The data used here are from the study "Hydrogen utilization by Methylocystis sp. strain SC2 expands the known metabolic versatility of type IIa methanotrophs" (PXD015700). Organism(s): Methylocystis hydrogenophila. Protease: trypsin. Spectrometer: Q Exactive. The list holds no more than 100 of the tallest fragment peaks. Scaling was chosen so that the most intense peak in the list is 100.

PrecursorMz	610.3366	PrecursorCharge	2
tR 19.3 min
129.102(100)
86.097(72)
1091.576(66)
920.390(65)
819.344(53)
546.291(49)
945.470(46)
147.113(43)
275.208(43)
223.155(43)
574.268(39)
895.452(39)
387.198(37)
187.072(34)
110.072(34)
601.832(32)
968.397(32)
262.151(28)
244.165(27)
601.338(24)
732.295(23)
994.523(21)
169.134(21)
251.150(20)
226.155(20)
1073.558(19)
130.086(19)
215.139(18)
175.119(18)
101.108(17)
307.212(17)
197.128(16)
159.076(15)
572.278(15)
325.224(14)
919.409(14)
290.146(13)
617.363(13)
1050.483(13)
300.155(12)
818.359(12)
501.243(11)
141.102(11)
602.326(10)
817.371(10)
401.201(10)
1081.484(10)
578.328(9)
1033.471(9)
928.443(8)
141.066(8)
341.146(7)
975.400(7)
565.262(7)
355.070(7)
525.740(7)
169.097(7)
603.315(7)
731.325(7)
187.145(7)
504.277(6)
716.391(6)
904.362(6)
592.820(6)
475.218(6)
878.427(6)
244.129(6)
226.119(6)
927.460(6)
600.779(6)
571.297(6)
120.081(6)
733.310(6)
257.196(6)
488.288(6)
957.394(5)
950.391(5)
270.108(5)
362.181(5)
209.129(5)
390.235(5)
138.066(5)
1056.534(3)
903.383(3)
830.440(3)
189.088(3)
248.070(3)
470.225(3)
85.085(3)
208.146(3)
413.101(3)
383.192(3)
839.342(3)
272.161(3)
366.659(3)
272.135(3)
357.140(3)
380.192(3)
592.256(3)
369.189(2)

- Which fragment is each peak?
  147.113: y1; 275.208: y2; 390.235: y3; 504.277: y4; 617.363: y5; 895.452: y7; 994.523: y8; 1091.576: y9; 546.291: y9^2; 226.155: b2; 325.224: b3; 488.288: b4; 603.315: b5; 716.391: b6; 830.440: b7; 945.470: b8; 1073.558: b9; 129.102: y1-H2O; 130.086: y1-NH3; 257.196: y2-H2O; 878.427: y7-NH3; 208.146: b2-H2O; 209.129: b2-NH3; 307.212: b3-H2O; 927.460: b8-H2O; 928.443: b8-NH3; 1056.534: b9-NH3; 101.108: a1; 601.338: p-H2O^2; 475.218: int. PVYD; 86.097: imm L/I

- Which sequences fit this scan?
  * KPVYDLNDKK, 99%
Probable second peptide in the scan: GEITSC[+57.0215]ANPNR [z=2] - 175.119: y1; 187.072: b2; 300.155: b3; 401.201: b4; 571.297: y5; 731.325: y6; 818.359: y7; 919.409: y8